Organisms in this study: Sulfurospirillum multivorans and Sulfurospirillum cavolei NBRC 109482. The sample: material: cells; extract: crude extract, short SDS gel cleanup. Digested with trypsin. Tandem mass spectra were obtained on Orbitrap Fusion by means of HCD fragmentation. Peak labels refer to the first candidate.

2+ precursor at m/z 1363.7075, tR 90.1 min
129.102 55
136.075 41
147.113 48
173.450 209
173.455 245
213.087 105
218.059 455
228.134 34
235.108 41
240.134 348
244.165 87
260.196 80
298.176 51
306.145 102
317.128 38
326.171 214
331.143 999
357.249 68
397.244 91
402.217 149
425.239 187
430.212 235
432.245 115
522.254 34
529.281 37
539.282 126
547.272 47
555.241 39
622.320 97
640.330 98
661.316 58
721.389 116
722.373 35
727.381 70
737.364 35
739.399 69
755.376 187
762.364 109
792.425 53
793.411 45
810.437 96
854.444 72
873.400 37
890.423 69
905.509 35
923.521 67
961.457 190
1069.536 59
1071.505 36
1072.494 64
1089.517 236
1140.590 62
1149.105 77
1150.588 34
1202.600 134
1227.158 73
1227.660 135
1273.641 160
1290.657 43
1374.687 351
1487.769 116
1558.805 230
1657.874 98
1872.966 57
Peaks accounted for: 147.113 [y1] | 260.196 [y2] | 432.245 [y4] | 547.272 [y5] | 661.316 [y6] | 762.364 [y7] | 890.423 [y8] | 961.457 [y9] | 1089.517 [y10] | 1202.600 [y11] | 1273.641 [y12] | 1374.687 [y13] | 1487.769 [y14] | 1558.805 [y15] | 1657.874 [y16] | 1872.966 [y18] | 1149.105 [y22^2] | 218.059 [b2] | 331.143 [b3] | 430.212 [b4] | 755.376 [b7] | 854.444 [b8] | 1069.536 [b10] | 129.102 [y1-18] | 873.400 [y8-17] | 1071.505 [y10-18] | 1072.494 [y10-17] | 1140.590 [y22-17^2] | 737.364 [b7-18] | 1150.588 [b11-18] | 402.217 [a4] | 727.381 [a7] | 213.087 [internal-PD] | 326.171 [internal-PDI] | 425.239 [internal-LVPD] | 539.282 [internal-PDIVN] | 640.330 [internal-PDIVNT]
Proposed peptide: GC[+57.0215]LVPDIVNTVAITAIQAQTNDGDIK
How sure: 99%
PTMs: carbamidomethylation on C2; Formula: C116H196N32O41S; Precursor mass error: +1.8 ppm; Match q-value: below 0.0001; Source protein: Phosphate acetyltransferase (pta, A0AA86DY27); Protein positions: 677-702; Taxon: Sulfurospirillum multivorans; Measured neutral mass: 2725.400 Da